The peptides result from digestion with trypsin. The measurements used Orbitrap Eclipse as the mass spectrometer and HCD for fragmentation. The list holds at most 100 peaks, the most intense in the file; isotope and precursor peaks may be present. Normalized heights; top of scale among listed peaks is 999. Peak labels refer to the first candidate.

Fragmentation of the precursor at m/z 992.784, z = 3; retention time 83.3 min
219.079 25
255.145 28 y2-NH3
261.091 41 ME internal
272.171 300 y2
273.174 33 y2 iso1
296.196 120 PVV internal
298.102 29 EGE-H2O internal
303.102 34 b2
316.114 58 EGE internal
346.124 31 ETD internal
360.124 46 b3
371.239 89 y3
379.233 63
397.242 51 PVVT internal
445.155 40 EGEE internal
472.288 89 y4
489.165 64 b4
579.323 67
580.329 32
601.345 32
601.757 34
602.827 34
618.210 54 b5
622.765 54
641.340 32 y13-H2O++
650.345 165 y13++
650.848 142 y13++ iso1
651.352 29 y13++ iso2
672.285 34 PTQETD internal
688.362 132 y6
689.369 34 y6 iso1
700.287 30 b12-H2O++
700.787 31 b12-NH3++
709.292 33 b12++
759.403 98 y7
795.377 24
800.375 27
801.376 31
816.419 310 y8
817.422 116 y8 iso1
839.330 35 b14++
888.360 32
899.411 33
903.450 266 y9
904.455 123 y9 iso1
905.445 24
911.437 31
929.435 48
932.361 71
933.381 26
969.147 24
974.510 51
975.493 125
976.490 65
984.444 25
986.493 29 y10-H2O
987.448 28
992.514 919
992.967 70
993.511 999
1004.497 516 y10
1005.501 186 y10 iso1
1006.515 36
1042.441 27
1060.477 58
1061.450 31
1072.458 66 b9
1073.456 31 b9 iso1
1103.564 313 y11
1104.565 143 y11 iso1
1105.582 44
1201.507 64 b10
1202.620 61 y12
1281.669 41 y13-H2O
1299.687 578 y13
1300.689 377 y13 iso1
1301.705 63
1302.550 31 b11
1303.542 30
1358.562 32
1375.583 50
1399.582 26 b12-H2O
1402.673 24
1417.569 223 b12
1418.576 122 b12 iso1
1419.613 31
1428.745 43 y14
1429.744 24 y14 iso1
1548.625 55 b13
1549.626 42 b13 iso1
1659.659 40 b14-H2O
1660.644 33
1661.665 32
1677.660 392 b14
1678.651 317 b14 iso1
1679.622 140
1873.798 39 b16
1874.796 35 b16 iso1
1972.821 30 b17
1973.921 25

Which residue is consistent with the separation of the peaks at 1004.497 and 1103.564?
Difference 99.067, in line with valine (V) (residue mass 99.068).

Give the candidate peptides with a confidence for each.
(+42.01)-MEGEEKPTQETDMEPVVTSGASETVPR
Match confidence: confident, 99%

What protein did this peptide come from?
TraB domain containing (Trabd, G3I2V0), residues 1 to 27.

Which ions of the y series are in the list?
y2, y3, y4, y6, y7, y8, y9, y10, y11, y12, y13 and y14.

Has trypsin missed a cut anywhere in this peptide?
It has none.